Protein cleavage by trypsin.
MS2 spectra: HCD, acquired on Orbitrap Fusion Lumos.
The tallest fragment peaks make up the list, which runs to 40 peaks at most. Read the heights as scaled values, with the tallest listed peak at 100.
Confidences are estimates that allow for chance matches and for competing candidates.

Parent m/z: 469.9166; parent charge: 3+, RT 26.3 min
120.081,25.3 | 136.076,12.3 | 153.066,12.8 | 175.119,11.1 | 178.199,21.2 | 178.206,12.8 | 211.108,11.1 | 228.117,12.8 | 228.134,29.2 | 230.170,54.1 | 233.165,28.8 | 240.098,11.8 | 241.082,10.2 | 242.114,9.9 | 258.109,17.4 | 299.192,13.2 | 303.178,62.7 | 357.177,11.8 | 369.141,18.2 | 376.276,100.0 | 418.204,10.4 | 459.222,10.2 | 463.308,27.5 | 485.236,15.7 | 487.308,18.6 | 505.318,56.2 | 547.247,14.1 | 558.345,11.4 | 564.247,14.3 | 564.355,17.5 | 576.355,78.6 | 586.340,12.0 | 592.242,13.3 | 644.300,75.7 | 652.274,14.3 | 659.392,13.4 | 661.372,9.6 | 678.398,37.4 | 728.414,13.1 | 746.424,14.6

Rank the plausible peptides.
VQEQLSM(ox)AEK(tmt)
Estimated confidence: confident, 99%

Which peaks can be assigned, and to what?
376.276 y_1
576.355 y_3
505.318 y_2
230.170 whole tag
228.134 b_2
487.308 y_2-H2O
485.236 b_4
746.424 y_5-CH4SO
659.392 y_4-CH4SO
357.177 b_3
558.345 y_3-H2O
211.108 b_2-NH3

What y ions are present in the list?
y1, y2 and y3.

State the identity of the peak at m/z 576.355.
Peak m/z 576.355 -> y_3: the last 3 residues (AEK), charge 1+.

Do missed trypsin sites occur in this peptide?
None.